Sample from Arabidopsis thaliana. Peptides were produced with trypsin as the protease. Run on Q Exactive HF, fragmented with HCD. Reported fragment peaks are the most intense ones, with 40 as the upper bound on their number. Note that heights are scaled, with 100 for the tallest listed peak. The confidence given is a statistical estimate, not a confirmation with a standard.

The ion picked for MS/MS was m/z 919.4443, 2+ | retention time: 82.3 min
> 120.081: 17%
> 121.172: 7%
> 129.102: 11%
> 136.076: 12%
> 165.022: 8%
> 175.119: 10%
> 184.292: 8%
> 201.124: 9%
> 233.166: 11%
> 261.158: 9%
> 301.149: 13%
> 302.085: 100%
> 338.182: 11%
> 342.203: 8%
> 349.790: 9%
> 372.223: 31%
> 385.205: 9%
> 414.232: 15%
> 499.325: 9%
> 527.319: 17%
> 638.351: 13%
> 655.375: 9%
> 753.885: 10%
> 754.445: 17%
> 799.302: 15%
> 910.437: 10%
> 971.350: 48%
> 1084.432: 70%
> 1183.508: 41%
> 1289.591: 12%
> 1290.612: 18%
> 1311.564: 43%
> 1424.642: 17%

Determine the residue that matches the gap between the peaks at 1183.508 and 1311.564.
Here the gap is 128.056, a match for glutamine (Q) with its residue mass of 128.059.

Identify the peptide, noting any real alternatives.
GKDLLQVIGDC[Carbamidomethyl]GDEYR
Certainty: very high

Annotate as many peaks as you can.
1084.432 y9, 971.350 y8, 1311.564 y11, 1183.508 y10, 527.319 b5, 1424.642 y12, 754.445 b7, 799.302 y6, 414.232 b4, 301.149 b3, 638.351 b6-NH3, 136.076 immonium Y, 338.182 y2, 910.437 precursor-H2O++, 175.119 y1, 499.325 a5, 655.375 b6, 385.205 internal VIGD, 342.203 internal DLL

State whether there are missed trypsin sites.
Missed sites: 1, after K2.

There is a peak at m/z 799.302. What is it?
The ion y6 accounts for m/z 799.302: the last 6 residues (CGDEYR), charge 1+.

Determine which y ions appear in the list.
y1, y2, y6, y8, y9, y10, y11 and y12.